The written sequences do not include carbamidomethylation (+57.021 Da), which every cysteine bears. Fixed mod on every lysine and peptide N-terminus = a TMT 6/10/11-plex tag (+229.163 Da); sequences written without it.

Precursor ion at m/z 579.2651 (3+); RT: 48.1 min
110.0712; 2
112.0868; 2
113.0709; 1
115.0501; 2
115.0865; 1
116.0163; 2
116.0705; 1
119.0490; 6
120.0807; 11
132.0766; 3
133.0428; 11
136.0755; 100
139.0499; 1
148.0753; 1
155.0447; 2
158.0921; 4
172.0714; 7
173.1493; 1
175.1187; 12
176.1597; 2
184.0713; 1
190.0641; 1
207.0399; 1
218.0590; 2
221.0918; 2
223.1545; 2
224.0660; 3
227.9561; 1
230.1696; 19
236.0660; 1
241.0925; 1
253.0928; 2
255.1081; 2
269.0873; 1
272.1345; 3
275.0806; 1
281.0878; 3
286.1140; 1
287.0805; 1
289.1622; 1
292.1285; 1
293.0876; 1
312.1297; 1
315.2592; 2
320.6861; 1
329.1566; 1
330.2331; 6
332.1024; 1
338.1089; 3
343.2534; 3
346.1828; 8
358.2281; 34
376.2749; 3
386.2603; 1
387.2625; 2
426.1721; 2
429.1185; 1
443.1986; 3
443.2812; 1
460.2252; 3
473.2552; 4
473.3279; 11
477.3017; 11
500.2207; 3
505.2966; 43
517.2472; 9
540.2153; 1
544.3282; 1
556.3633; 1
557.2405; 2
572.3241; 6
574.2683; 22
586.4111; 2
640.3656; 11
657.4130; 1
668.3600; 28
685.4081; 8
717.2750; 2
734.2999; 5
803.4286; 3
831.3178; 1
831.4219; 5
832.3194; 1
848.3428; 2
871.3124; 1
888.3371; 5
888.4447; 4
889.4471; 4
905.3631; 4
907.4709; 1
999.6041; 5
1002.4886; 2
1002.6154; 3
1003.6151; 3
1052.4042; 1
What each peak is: {"y1": 175.12, "y2": 289.16, "y3": 346.18, "y4": 460.23, "y5": 517.25, "y6": 574.27, "y7": 734.30, "y8": 848.34, "y9": 905.36, "b1": 358.23, "b2": 505.30, "b3": 668.36, "b4": 831.42, "b5": 888.44, "b6": 1002.49, "y1-NH3": 158.09, "y2-NH3": 272.13, "y3-NH3": 329.16, "y4-NH3": 443.20, "y5-NH3": 500.22, "y6-NH3": 557.24, "y7-NH3": 717.28, "y8-NH3": 831.32, "y9-NH3": 888.34, "a1": 330.23, "a2": 477.30, "a3": 640.37, "a4": 803.43, "int(GG)": 115.05, "int(GN)": 172.07, "int(CG-CO)": 190.06, "int(CG)": 218.06, "int(YG)": 221.09, "int(NC)": 275.08, "int(NGN)": 286.11, "int(GNC)": 332.10, "imm. R-NH3": 112.09, "imm. F": 120.08, "imm. C(cam)": 133.04, "imm. Y": 136.08, "cleaved tag": 230.17, "y8-NH3 iso1": 832.32, "b5 iso1": 889.45}
Peptide matches:
* QFYYGNCGGNGNR | almost certain
Modified residues: only the fixed ones; Molecular formula: C71[13C]4H107N22[15N]O23S; Mass error: -0.0 ppm; Explained intensity: 77%; Bond coverage: 12 of 12; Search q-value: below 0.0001; Source protein: Papilin (Ppn, Q868Z9); Residues: 1949-1961; Neutral mass: 1734.773 Da; Order taken from the database: none

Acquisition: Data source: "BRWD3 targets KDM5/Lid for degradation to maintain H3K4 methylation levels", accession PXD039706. The sample was obtained from Drosophila melanogaster. The sample: material: embryos; time: 18-24 h after egg laying; extract: anti-HA immunoprecipitation; mixed conditions: BRWD3-HA IP and Oregon-R control IP, 3 replicates each. Digestion of the proteins employed trypsin. Spectra were acquired by HCD fragmentation; the instrument was Orbitrap Fusion.